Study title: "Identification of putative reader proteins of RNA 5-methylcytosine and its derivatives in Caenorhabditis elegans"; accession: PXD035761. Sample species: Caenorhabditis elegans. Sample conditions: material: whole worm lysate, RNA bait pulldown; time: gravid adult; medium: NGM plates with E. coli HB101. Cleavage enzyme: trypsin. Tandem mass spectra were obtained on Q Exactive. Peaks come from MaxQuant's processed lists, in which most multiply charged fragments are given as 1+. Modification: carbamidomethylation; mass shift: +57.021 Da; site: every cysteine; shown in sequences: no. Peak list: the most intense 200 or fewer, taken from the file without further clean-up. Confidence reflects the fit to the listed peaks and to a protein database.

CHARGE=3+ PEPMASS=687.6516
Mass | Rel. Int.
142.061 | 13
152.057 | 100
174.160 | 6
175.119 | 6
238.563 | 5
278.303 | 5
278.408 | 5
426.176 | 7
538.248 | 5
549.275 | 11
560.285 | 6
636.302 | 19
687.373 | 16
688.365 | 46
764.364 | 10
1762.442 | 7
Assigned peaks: y_1 = 175.119, b_3 = 426.176, y_4 = 549.275, y_5 = 636.302, y_6 = 764.364
Proposed peptides:
#1 [Gln->pyro-Glu]-QWQNPGVSGATSTQSPYNR: 90%
Molecular formula: C88H129N27O31; Theoretical neutral mass: 2059.9348 Da; Error: -0.9 ppm; Share of listed intensity explained: 20%; Bonds covered: 5 of 18; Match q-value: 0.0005; Source protein: Mediator of RNA polymerase II transcription subunit 4 (mdt-4, Q23523); Location: 254-272; Species: Caenorhabditis elegans; Order not shown by the fragments: Q1-Q3, N4-T13, P16-N18